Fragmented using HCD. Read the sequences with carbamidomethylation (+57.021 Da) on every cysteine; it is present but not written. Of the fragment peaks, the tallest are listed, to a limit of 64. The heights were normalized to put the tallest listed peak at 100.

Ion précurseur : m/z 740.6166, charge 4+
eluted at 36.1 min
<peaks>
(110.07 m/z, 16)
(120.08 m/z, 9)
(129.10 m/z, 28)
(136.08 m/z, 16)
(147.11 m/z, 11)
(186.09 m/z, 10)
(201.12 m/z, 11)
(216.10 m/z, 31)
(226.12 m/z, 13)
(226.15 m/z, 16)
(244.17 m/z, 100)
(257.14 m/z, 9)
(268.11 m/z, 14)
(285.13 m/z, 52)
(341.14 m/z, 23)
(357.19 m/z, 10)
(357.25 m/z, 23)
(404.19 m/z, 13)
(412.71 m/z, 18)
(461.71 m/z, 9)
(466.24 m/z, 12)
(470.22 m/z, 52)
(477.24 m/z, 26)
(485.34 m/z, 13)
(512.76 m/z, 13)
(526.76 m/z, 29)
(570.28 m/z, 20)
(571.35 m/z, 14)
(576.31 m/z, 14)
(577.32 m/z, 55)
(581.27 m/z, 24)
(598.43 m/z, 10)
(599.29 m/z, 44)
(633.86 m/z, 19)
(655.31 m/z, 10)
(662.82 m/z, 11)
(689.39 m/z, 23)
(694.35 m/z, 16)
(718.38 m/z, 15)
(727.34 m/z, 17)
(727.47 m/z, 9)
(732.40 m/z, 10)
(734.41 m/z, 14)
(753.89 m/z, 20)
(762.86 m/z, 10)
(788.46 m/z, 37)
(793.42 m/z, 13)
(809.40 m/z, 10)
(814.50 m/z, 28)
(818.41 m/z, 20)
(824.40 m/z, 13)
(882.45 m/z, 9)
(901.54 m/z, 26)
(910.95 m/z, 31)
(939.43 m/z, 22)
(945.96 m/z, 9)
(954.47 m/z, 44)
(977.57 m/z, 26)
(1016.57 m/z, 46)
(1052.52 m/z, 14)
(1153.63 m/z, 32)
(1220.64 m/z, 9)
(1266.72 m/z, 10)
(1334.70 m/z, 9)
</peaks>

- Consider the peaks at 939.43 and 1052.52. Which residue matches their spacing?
  That is a gap of 113.09, so it matches leucine or isoleucine (L/I) (residue mass 113.08).

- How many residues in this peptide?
  Number of residues: 26.

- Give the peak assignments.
  147.11 -> y1 +K | 244.17 -> y2 +P | 357.25 -> y3 +I | 485.34 -> y4 +K | 598.43 -> y5 +I | 727.47 -> y6 +E | 814.50 -> y7 +S | 977.57 -> y8 +Y | 1220.64 -> y10 +NE | 1334.70 -> y11 +N | 718.38 -> y12++ +T | 753.89 -> y13++ +A | 818.41 -> y14++ +E | 882.45 -> y15++ +Q | 910.95 -> y16++ +G | 954.47 -> y17++ +S | 285.13 -> b2 +FH | 599.29 -> b5 +KGE | 824.40 -> b7 +PQ | 412.71 -> b7++ | 939.43 -> b8 +D | 470.22 -> b8++ | 1052.52 -> b9 +L | 526.76 -> b9++ | 570.28 -> b10++ +S | 662.82 -> b12++ +GQ | 727.34 -> b13++ +E | 762.86 -> b14++ +A | 129.10 -> y1-H2O | 226.15 -> y2-H2O | 809.40 -> y14-H2O++ | 945.96 -> y17-NH3++ | 404.19 -> b7-NH3++ | 461.71 -> b8-NH3++ | 257.14 -> a2 | 186.09 -> int(GQ) | 201.12 -> int(LS) | 216.10 -> int(TN) | 226.12 -> int(PQ) | 341.14 -> int(PQD) | 110.07 -> Imm-H | 120.08 -> Imm-F | 136.08 -> Imm-Y

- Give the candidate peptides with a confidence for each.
  FHKGEPQDLSGQEATNNEYSEIKIPK (very strong)

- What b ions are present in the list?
  b2, b5, b7, b8, b9, b10, b12, b13 and b14.